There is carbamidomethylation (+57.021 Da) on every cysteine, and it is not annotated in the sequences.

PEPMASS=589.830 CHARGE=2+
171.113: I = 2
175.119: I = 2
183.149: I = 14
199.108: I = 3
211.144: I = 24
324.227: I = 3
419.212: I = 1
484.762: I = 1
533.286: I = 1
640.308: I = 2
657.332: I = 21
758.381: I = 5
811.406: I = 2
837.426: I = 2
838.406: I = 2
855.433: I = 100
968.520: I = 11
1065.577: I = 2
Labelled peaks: 855.43 -> y7; 211.14 -> b2; 657.33 -> y5; 183.15 -> a2; 968.52 -> y8; 758.38 -> y6; 324.23 -> b3; 199.11 -> int. PT; 838.41 -> y7-NH3; 171.11 -> int. PT-CO; 175.12 -> y1; 640.31 -> y5-NH3; 1065.58 -> y9; 837.43 -> y7-H2O; 484.76 -> y8^2; 533.29 -> y9^2; 419.21 -> y7-H2O^2
Interpretation: LPIPTPQQER
Confidence: 0.99
Modifications: none
Formula: C52H87N15O16
Calculated mass: 1177.6455 Da
Matched intensity: 99%
Cleavages seen: 6 of 9
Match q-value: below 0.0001
Protein: Ribosome biogenesis regulatory protein (LOC113492118, A0A7E5VAD0)
Protein positions: 260-269

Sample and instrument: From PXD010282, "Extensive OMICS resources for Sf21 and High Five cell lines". Species in the dataset: Spodoptera frugiperda and Trichoplusia ni. Sample details: strain: High Five; material: cells; extract: tryptic peptides, high pH reversed-phase prefractionated; method: MaxQuant Andromeda peak list, HCD FTMS. Digested with trypsin. Fragment peaks have been charge-reduced to 1+ wherever their charge could be determined.